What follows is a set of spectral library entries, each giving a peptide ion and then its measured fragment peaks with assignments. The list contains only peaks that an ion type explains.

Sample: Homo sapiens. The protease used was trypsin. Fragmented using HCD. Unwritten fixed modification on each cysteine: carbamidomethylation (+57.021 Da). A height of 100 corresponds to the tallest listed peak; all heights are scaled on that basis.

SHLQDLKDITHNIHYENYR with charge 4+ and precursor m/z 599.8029
110.0722 : 35.4% imm(H)
136.0766 : 7.7% imm(Y)
175.1195 : 7.3% y_1
197.1041 : 14.4% a_2
207.0885 : 5.1% b_2-H2O
223.1557 : 3.4% int. HL-CO
225.0991 : 99.7% b_2
239.1139 : 7.6% int. TH
242.1505 : 5.6% int. LQ
242.1868 : 5.0% int. LK
251.1508 : 5.0% int. HL
252.1098 : 4.5% int. HN
320.1732 : 5.7% b_3-H2O
338.1837 : 32.4% b_3
353.1581 : 3.7% int. THN
357.1772 : 11.6% int. LQD
357.2159 : 4.2% int. DLK
411.7285 : 4.2% b_7^2
441.2008 : 24.3% y_6^2
452.2281 : 11.4% y_3
466.2440 : 12.5% b_4
468.2412 : 15.0% b_12^3
487.2437 : 4.0% y_11^3
494.2372 : 9.0% int. HLQD
497.7444 : 4.3% y_7^2
525.5869 : 4.1% y_12^3
525.9206 : 5.4% y_12^3 isotope
551.6254 : 5.5% b_14^3
554.7606 : 8.9% y_8^2
563.2592 : 5.7% b_5-H2O
568.2856 : 11.7% y_13^3
568.6185 : 21.2% y_13^3 isotope
578.0419 : 14.7% y_18^4
578.2947 : 17.2% y_18^4 isotope
578.5451 : 15.5% y_18^4 2nd isotope
581.2700 : 100.0% b_5
595.3030 : 6.5% parent-H2O^4
595.5495 : 13.7% parent-NH3^4
595.7980 : 14.9% parent-NH3^4 isotope
605.9786 : 48.8% b_15^3
623.2936 : 20.6% y_9^2
644.8394 : 4.8% b_11^2
666.3582 : 8.3% a_6
673.8175 : 32.5% y_10^2
676.3378 : 3.5% b_6-H2O
687.0051 : 9.8% b_17^3
694.3550 : 22.0% b_6
701.8602 : 10.0% b_12^2
724.7026 : 55.5% y_17^3
730.3607 : 17.2% y_11^2
730.8610 : 17.8% y_11^2 isotope
744.3330 : 52.8% y_5
758.4078 : 4.7% b_13^2
778.8669 : 4.1% y_12-H2O^2
779.3661 : 6.7% y_12-NH3^2
779.8650 : 7.5% y_12-NH3^2 isotope
787.8746 : 74.4% y_12^2
822.4542 : 4.9% b_7
851.9237 : 14.0% y_13^2
881.3928 : 45.5% y_6
908.4637 : 3.2% b_15^2
937.4834 : 5.0% b_8
965.9759 : 8.2% y_15^2
994.4771 : 14.0% y_7
1108.5215 : 19.0% y_8
1245.5879 : 2.8% y_9
1346.6255 : 3.6% y_10
Estimated confidence: secure

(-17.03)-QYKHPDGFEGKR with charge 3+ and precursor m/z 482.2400
110.0725 : 20.6% imm(H)
120.0819 : 12.6% imm(F)
136.0774 : 10.1% imm(Y)
175.1202 : 53.9% y_1
236.1395 : 14.7% y_4-H2O^2
247.1099 : 11.7% a_2
347.1927 : 15.2% y_6^2
360.2399 : 57.2% y_3
376.6758 : 49.4% b_6^2
444.2253 : 17.5% y_8-H2O^2
453.2318 : 100.0% y_8^2
476.2400 : 30.8% parent-H2O^3
489.2834 : 19.0% y_4
522.2534 : 93.3% b_4-H2O
540.2610 : 16.6% b_4
693.3773 : 62.0% y_6
752.3538 : 22.7% b_6
808.4022 : 60.7% y_7
905.4603 : 14.6% y_8
Estimated confidence: secure

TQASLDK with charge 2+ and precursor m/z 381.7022
129.1022 : 23.3% y_1-H2O
130.0862 : 16.5% y_1-NH3
147.1127 : 32.5% y_1
159.0764 : 6.7% int. AS
173.1284 : 3.6% int. SL-CO
200.1031 : 2.7% int. QA
201.1234 : 3.1% int. SL
202.1190 : 3.5% a_2
212.1028 : 7.7% b_2-H2O
213.0867 : 3.5% b_2-NH3
229.1178 : 2.5% int. LD
230.1132 : 37.8% b_2
244.1288 : 8.2% y_2-H2O
245.1132 : 2.7% y_2-NH3
262.1393 : 43.8% y_2
284.1234 : 1.0% b_3-NH3
301.1499 : 5.2% b_3
316.1487 : 7.3% int. SLD
322.1732 : 12.1% y_6-H2O^2
331.1791 : 1.0% y_6^2
372.6991 : 1.1% parent-H2O^2
373.1891 : 3.3% parent-NH3^2
375.2233 : 16.5% y_3
387.1874 : 8.9% int. ASLD
388.1852 : 1.2% b_4
462.2554 : 28.6% y_4
515.2865 : 8.1% y_5-H2O
533.2925 : 100.0% y_5
643.3401 : 4.0% y_6-H2O
644.3250 : 35.3% y_6-NH3
661.3508 : 9.1% y_6
Estimated confidence: secure

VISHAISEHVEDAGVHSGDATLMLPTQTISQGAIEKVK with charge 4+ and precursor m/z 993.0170
129.1024 : 17.5% y_1-H2O
147.1128 : 19.7% y_1
171.1129 : 12.0% int. PT-CO
185.1652 : 15.1% a_2
197.1039 : 6.8% int. SH-CO
199.1080 : 12.8% int. PT
212.1030 : 8.9% int. TQ-H2O
213.1599 : 9.5% b_2
225.0986 : 9.9% int. SH
230.1133 : 7.5% int. TQ
246.1812 : 12.5% y_2
296.1362 : 9.9% int. SHA
309.1559 : 28.6% int. PTQ-H2O
327.1669 : 30.1% int. PTQ
371.1935 : 6.7% int. GAIE
374.2760 : 15.2% y_3
409.2211 : 6.8% int. ISHA
428.2146 : 22.7% int. PTQT
437.2510 : 19.3% b_4
503.3206 : 20.1% y_4
508.2879 : 40.6% b_5
541.2979 : 8.8% int. PTQTI
601.8126 : 7.8% b_11^2
616.4031 : 13.3% y_5
621.3726 : 26.9% b_6
642.3707 : 7.4% y_12-H2O^2
651.3756 : 8.0% y_12^2
659.3263 : 6.3% b_12^2
671.3243 : 8.7% b_20^3
687.4390 : 11.5% y_6
705.0029 : 14.9% b_21^3
741.4216 : 9.1% y_14-H2O^2
741.9183 : 10.1% y_14-NH3^2
744.4623 : 33.9% y_7
750.4233 : 22.7% y_14^2
750.9266 : 37.2% y_14^2 isotope
819.4357 : 13.2% b_8-H2O
837.4438 : 15.8% b_8
841.4199 : 14.7% b_16^2
855.4977 : 9.7% y_8-NH3
872.5232 : 17.2% y_8
959.5527 : 100.0% y_9
970.9569 : 18.8% b_19^2
974.5070 : 15.6% b_9
1006.4827 : 7.5% b_20^2
1047.9954 : 33.1% b_21-H2O^2
1056.9989 : 27.5% b_21^2
1072.6394 : 35.5% y_10
1104.5359 : 20.8% b_22-H2O^2
1113.5438 : 36.4% b_22^2
1173.6821 : 40.3% y_11
1179.0637 : 44.0% b_23^2
1235.6014 : 30.6% b_24^2
1284.7181 : 10.2% y_12-NH3
1301.7450 : 12.5% y_12
1302.7535 : 15.9% y_12 isotope
1317.6436 : 21.0% b_12
1402.7910 : 21.7% y_13
1445.6937 : 6.3% b_14
1481.8352 : 10.5% y_14-H2O
1482.8302 : 16.8% y_14-NH3
1499.8444 : 92.4% y_14
1544.7772 : 18.1% b_15
1681.8312 : 7.1% b_16
1743.9696 : 6.8% y_16
Estimated confidence: secure